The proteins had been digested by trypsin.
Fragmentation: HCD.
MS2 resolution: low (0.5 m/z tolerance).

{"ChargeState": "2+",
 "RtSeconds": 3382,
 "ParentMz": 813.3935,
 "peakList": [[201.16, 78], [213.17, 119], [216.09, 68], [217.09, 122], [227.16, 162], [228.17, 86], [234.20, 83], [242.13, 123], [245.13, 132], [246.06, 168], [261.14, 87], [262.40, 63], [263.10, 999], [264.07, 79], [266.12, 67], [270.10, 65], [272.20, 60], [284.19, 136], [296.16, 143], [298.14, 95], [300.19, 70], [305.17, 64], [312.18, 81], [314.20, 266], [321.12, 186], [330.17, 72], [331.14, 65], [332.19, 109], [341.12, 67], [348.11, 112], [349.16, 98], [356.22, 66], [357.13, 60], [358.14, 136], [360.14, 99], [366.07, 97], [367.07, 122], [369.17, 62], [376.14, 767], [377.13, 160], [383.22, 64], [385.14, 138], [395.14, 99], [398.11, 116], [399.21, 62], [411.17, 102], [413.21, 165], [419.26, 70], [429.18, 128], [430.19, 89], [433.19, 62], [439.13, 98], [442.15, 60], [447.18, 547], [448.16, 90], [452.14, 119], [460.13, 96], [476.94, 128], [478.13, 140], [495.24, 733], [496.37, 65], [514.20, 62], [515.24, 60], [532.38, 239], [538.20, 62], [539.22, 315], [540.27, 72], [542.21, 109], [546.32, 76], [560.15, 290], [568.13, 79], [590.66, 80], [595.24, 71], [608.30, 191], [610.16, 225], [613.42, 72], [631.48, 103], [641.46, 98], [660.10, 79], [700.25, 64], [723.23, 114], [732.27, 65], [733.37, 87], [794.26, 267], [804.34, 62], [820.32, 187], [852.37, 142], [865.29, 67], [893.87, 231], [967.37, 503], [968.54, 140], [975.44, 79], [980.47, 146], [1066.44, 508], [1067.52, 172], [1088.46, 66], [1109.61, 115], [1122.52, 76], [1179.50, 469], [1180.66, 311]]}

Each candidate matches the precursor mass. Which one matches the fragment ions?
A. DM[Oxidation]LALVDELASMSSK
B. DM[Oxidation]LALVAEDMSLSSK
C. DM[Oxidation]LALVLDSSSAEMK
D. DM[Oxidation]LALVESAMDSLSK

Best fit: A

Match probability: 0.99
Fragment annotation: y2-H2O (216.09) | y2-NH3 (217.09) | y2 (234.20) | b2 (263.10) | y3 (321.12) | a3 (348.11) | b3-H2O (358.14) | b3 (376.14) | b3 13C (377.13) | a4 (419.26) | b4-H2O (429.18) | b4 (447.18) | b4 13C (448.16) | y4 (452.14) | y5 (539.22) | y5 13C (540.27) | b5-H2O (542.21) | b5 (560.15) | y6 (610.16) | y7 (723.23) | prec-H2O++ (804.34) | y8 (852.37) | y9 (967.37) | y9 13C (968.54) | y10 (1066.44) | y10 13C (1067.52) | y11 (1179.50) | y11 13C (1180.66)